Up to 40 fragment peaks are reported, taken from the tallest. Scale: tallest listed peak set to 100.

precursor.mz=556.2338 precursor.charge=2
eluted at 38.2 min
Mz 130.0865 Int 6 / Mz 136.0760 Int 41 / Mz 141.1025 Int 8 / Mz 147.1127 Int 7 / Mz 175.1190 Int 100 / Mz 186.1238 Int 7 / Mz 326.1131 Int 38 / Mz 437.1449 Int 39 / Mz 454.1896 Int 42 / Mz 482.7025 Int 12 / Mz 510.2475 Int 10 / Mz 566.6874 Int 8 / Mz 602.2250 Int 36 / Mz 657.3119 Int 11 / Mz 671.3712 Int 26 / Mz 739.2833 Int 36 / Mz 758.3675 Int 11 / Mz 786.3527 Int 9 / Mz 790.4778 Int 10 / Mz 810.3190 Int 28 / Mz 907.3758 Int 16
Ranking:
#1 FGPAHFEC(triox)R [90%]
Monoisotopic mass: 1110.4553 Da | Explained intensity: 77% | Cleavages seen: 8 of 8 | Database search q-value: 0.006 | Protein: Titin (Ttn, A2ASS6) | Order taken from the database: none
Ions assigned:
| m/z | ion |
|---|---|
| 175.12 | y1 |
| 326.11 | y2 |
| 437.14 | y3-H2O |
| 454.19 | y7^2+ |
| 482.70 | y8^2+ |
| 510.25 | b5 |
| 602.23 | y4 |
| 657.31 | b6 |
| 739.28 | y5 |
| 758.37 | a7 |
| 786.35 | b7 |
| 810.32 | y6 |
| 907.38 | y7 |

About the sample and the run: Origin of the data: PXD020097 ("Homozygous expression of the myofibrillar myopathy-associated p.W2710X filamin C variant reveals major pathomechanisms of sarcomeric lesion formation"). The biological material was derived from Mus musculus. Conditions of this sample: material: soleus muscle fiber sarcoplasm, laser-microdissected; extract: tryptic digest. Enzyme: trypsin. Run on Q Exactive.